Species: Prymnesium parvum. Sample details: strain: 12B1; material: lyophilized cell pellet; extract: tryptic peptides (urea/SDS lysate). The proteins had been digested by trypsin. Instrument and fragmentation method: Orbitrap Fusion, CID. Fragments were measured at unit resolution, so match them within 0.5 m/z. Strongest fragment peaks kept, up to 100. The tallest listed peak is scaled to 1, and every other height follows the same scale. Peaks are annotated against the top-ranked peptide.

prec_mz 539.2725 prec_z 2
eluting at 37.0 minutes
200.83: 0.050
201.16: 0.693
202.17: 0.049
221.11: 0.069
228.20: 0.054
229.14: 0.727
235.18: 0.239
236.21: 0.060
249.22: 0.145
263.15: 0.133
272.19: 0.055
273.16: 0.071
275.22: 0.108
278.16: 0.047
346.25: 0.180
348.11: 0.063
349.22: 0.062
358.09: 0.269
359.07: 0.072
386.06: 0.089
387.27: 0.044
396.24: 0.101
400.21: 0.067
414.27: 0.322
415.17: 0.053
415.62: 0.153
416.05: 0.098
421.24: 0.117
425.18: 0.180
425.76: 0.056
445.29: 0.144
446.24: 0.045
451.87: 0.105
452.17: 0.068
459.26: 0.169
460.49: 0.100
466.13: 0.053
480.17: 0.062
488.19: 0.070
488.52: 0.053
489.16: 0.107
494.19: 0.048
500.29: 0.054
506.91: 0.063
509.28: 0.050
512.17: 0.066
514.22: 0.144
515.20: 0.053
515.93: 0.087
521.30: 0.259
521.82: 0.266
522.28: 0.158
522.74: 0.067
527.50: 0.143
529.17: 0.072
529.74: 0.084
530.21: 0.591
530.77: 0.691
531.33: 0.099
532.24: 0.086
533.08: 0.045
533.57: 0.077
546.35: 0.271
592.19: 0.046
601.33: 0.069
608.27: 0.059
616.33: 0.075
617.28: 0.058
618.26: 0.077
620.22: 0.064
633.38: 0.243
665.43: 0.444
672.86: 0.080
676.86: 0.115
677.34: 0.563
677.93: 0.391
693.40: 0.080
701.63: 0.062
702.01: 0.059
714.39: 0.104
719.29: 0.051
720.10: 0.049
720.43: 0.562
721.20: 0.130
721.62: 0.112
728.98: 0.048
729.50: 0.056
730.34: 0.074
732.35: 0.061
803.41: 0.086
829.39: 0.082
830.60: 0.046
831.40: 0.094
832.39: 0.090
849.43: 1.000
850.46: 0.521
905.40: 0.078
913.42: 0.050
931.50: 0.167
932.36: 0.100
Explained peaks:
275.22,y2 +QK
346.25,y3 +A
459.26,y4 +L
546.35,y5 +S
633.38,y6 +S
720.43,y7 +S
849.43,y8 +E
229.14,b2 +DI
358.09,b3 +E
445.29,b4 +S
732.35,b7 +SSL
803.41,b8 +A
931.50,b9 +Q
616.33,y6-NH3
831.40,y8-H2O
514.22,b5-H2O
601.33,b6-H2O
714.39,b7-H2O
913.42,b9-H2O
201.16,a2
530.21,precursor-H2O++
359.07,b3 isotope
446.24,b4 isotope
515.20,b5-H2O isotope
850.46,y8 isotope
932.36,b9 isotope
Proposed peptides: {"DIESSSLAQK": 0.99}
Mods: none
Chemical formula: C44H76N12O19
Monoisotopic mass: 1076.5350 Da
Precursor mass error: -4.2 ppm
Matched intensity: 44%
Bonds covered: 8 of 9
Protein match: Glyceraldehyde-3-phosphate dehydrogenase (AB1Y20_003222, A0AB34JCT4)
Residues: 440-449
Species: Prymnesium parvum
Measured neutral mass: 1076.530 Da
Stretches of unproven order: D1-I2